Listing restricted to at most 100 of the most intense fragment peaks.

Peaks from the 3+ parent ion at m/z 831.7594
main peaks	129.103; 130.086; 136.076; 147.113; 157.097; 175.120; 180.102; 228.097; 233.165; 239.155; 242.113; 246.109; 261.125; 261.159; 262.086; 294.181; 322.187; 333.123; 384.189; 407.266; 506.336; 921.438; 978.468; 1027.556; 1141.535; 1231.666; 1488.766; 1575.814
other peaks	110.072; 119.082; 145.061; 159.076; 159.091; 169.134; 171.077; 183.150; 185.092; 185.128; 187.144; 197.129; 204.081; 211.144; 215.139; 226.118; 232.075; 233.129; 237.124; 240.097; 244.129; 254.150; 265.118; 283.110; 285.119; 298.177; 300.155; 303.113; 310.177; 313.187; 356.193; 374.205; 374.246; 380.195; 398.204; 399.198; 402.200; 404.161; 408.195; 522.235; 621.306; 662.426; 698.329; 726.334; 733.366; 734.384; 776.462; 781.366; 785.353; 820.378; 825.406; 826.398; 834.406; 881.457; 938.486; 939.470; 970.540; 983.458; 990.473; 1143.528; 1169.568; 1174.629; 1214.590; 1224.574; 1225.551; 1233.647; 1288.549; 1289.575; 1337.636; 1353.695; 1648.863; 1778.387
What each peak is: 147.113 y1 +K, 294.181 y2 +F, 407.266 y3 +I, 506.336 y4 +V, 662.426 y6 +GV, 776.462 y7 +N, 970.540 y9 +GH, 1027.556 y10 +G, 1174.629 y11 +F, 1231.666 y12 +G, 1575.814 y16, 939.470 y19++ +C(+57.02)AA, 157.097 b2 +GV, 244.129 b3 +S, 402.200 b5 +GT, 130.086 y1-NH3, 226.118 b3-H2O, 384.189 b5-H2O, 129.103 a2, 374.205 a5, 228.097 internal SGT-H2O, 246.109 internal SGT, 303.113 internal C(+57.02)AA, 333.123 internal TC(+57.02)A, 404.161 internal TC(+57.02)AA, 110.072 imm. H
Best hit: GVSGTITC(+57.02)AASGSLGFGGHNGVVIFK, 99%
Modified residues: carbamidomethylation on C8; Chemical formula: C109H173N31O34S; Precursor mass error: +3.3 ppm; Share of listed intensity explained: 37%; Bonds covered: 15 of 25; Source protein: 3-oxoacyl-[acyl-carrier-protein] synthase 2 (fabF, S6A152); Position in protein: 390-415; Measured neutral mass: 2492.256 Da; Stretches of unproven order: G1-V2, G4-T5, I6-T7, C8-A10, S11-L14, G18-H19, G21-V22

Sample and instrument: Digestion of the proteins employed trypsin. Spectra from Q Exactive.